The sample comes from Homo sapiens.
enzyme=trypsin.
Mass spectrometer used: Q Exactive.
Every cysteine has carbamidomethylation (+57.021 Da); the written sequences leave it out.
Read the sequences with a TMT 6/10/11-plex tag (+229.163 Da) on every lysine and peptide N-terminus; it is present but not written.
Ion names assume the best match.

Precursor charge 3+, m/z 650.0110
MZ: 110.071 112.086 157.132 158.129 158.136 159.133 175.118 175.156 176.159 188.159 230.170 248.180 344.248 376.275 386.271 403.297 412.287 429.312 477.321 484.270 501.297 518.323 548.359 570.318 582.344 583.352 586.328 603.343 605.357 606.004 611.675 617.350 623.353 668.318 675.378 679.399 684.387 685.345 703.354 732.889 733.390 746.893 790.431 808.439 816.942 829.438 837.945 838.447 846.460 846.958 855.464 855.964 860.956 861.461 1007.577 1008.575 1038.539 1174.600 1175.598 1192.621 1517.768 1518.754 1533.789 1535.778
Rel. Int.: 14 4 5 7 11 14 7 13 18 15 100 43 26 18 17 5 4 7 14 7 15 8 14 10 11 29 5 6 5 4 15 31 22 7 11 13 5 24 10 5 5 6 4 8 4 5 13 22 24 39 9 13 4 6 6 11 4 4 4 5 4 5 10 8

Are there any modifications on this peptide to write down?
Yes, it is modified: phosphorylation on S3.

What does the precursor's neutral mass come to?
By the relation M = (m/z − 1.00728) × 3, M is 1947.011 Da.

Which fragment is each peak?
376.275 is y1+, 477.321 is y2+, 548.359 is y3+, 679.399 is y4+, 808.439 is y5+, 583.352 is y6++, 386.271 is b1+, 501.297 is b2+, 790.431 is y5-H2O+, 675.378 is y8-H3PO4++, 732.889 is y9-H3PO4++, 484.270 is b2-NH3+, 570.318 is b3-H3PO4+, 685.345 is b4-H3PO4+, 586.328 is b6-H3PO4++, 617.350 is precursor-H3PO4+++, 112.086 is R-NH3 immonium, 230.170 is whole tag, 733.390 is y9-H3PO4++ iso1

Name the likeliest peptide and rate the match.
RDS[+79.9663]DKEMATK 0.99

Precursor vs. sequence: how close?
m/z (calc) = 650.0108; error = +0.3 ppm.

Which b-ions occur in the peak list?
b1 and b2.

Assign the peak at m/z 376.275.
The peak at m/z 376.275 belongs to y1+, i.e. the last residue (K), charge 1+.

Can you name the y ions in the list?
y1, y2, y3, y4, y5 and y6.